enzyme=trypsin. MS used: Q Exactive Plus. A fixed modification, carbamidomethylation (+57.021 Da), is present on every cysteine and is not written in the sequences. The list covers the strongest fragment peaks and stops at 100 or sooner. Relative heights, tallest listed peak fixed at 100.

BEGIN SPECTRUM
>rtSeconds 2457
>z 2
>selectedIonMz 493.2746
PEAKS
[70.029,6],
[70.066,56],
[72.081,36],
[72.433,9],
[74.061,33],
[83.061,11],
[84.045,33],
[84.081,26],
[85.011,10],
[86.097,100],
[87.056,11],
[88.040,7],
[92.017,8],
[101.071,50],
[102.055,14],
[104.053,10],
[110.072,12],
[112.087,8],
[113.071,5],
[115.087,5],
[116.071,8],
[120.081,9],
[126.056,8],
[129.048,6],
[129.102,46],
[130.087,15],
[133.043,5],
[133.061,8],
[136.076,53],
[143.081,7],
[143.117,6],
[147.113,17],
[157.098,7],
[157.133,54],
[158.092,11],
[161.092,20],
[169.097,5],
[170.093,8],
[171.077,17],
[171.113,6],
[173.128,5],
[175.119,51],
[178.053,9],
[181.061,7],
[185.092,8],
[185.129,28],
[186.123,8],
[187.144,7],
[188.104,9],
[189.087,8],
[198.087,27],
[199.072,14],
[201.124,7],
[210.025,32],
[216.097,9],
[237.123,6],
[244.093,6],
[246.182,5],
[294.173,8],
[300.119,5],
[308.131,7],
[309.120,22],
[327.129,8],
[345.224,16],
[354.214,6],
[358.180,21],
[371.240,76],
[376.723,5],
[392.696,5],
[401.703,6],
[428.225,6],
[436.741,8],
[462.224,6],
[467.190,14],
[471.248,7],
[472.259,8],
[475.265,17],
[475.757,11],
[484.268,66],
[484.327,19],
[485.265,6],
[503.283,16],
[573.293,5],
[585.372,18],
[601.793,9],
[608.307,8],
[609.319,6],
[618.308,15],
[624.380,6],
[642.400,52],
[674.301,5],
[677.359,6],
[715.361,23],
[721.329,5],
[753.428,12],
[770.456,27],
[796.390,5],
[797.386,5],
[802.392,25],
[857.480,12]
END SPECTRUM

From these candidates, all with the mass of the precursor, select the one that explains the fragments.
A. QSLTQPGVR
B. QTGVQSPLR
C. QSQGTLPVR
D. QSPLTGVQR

Candidate C: QSQGTLPVR. b and y ion matches: 4 for A, 2 for B, 8 for C and 4 for D.

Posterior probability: 99%
Fragment annotation:
* 175.12 = y1
* 371.24 = y3
* 484.33 = y4
* 585.37 = y5
* 642.40 = y6
* 770.46 = y7
* 857.48 = y8
* 216.10 = b2
* 158.09 = y1-NH3
* 354.21 = y3-NH3
* 624.38 = y6-H2O
* 753.43 = y7-NH3
* 376.72 = y7-H2O++
* 198.09 = b2-H2O
* 199.07 = b2-NH3
* 327.13 = b3-NH3
* 101.07 = a1
* 188.10 = a2
* 484.27 = precursor-H2O++
* 70.07 = P immonium
* 72.08 = V immonium
* 74.06 = T immonium
* 84.05 = Q-NH3 immonium
* 86.10 = L/I immonium
* 112.09 = R-NH3 immonium
Probably mixed in: ALSPDVQEK, charge 2, m/z 493.76; its peaks: y1 147.11, b2 185.13, y4 503.28, y5 618.31, y6 715.36, y7 802.39